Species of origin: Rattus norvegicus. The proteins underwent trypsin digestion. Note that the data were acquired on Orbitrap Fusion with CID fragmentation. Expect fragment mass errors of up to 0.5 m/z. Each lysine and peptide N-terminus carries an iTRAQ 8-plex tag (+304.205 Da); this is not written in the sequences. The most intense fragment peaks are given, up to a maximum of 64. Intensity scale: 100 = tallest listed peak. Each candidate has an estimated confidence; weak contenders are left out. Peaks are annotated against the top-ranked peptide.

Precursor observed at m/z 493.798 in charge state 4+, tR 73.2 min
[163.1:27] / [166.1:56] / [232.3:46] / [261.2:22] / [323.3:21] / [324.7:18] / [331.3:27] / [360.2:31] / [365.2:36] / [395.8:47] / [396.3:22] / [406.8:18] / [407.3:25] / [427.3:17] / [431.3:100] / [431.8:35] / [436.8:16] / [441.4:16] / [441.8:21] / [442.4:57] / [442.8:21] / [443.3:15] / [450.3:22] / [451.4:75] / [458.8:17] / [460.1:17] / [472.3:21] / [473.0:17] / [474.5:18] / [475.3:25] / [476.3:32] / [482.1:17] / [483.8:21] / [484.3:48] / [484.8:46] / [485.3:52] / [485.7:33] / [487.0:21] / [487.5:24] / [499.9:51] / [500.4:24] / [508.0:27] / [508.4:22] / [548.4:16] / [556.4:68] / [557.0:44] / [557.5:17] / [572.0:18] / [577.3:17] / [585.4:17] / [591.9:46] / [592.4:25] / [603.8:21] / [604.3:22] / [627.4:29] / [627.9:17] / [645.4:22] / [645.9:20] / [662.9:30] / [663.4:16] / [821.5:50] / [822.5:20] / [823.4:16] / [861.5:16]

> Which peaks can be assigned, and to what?
360.2 b5²⁺
395.8 b6²⁺
431.3 b7²⁺
442.4 y7³⁺ or y2²⁺
451.4 y1
499.9 y3²⁺
556.4 y4²⁺
577.3 b3
591.9 y5²⁺
627.4 y6²⁺
662.9 y7²⁺
861.5 b7

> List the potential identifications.
SNAAAAALDKK
Match confidence: 99%
Close rivals: nothing close

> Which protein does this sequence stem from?
Myosin-6 (Myh6, P02563), residues 1436 to 1446 (other genes whose proteins hold it: 3).

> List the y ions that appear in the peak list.
y1, y3, y4, y5, y6 and y7.

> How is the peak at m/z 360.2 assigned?
Peak m/z 360.2 -> b5²⁺: the first 5 residues (SNAAA), charge 2+.